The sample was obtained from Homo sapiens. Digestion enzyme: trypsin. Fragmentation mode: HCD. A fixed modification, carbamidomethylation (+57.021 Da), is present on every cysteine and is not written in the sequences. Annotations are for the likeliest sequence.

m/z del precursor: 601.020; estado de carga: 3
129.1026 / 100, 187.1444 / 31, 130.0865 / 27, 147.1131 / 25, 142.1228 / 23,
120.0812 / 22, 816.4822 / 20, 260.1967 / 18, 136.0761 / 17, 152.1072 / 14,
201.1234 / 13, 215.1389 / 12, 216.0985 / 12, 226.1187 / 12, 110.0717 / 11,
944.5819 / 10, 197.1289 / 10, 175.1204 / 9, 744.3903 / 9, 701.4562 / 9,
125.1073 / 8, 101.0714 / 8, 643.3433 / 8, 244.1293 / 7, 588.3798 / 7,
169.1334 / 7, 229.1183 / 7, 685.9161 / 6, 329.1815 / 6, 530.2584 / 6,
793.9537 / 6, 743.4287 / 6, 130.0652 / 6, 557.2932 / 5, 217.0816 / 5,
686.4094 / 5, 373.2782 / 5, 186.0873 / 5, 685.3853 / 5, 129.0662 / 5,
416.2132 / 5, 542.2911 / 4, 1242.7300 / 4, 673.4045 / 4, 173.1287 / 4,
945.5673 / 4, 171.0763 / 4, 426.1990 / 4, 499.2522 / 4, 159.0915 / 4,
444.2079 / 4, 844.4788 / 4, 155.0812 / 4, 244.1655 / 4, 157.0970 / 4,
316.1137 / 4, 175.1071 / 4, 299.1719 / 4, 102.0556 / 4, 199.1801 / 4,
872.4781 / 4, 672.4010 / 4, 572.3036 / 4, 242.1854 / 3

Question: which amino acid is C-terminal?
K = lysine.

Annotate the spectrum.
101.0714 imm(Q), 129.1026 y1-H2O, 130.0865 y1-NH3, 147.1131 y1, 187.1444 y3++, 197.1289 b2-H2O, 215.1389 b2, 242.1854 y2-H2O, 260.1967 y2, 299.1719 internal-ANI, 329.1815 internal-LSQ, 373.2782 y3, 416.2132 internal-TDKA, 444.2079 internal-DLSQ, 542.2911 b5-NH3, 588.3798 y5, 685.9161 y12++, 701.4562 y6, 743.4287 y13++, 744.3903 b7, 793.9537 y14++, 816.4822 y7, 844.4788 y15++, 944.5819 y8, 1242.7300 y11

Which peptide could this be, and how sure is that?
{"LTTDKANIKDLSQILK": 0.99}